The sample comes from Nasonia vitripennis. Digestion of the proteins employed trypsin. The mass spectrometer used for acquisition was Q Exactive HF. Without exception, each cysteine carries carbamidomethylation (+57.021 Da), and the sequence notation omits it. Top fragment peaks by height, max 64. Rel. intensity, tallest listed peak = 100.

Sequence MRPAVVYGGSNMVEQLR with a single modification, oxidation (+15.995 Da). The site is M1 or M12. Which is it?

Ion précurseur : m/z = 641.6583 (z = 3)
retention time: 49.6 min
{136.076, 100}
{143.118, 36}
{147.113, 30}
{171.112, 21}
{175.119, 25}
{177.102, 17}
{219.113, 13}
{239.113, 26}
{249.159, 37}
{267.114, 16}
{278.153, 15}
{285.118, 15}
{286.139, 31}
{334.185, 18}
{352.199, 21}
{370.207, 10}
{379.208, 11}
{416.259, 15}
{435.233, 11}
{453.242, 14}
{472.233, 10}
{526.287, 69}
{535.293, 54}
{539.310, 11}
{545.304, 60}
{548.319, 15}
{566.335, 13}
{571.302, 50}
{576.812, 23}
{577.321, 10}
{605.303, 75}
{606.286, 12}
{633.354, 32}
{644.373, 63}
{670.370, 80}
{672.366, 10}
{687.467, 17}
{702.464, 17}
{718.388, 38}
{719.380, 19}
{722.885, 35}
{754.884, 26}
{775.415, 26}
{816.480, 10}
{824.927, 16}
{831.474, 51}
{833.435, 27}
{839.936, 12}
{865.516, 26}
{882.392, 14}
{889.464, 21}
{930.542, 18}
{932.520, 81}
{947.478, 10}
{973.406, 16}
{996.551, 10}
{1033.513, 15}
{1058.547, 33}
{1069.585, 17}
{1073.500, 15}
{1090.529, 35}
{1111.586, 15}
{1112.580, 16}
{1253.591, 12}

What is seen for b5 at 571.302, b6 at 670.370 and y10 at 1090.529 fits M1 and does not fit M12. The modification is placed on M1, which gives M(+15.99)RPAVVYGGSNMVEQLR.

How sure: very strong
Annotation:
m/z 136.076: imm. Y
m/z 670.370: b6
m/z 644.373: y5
m/z 545.304: y4
m/z 571.302: b5
m/z 1090.529: y10
m/z 833.435: b7
m/z 775.415: y6
m/z 175.119: y1
m/z 889.464: y7
m/z 1033.513: y9
m/z 1073.500: y10-NH3
m/z 416.259: y3
m/z 1253.591: y11
m/z 379.208: y6-H2O^2
m/z 947.478: b9
m/z 472.233: b4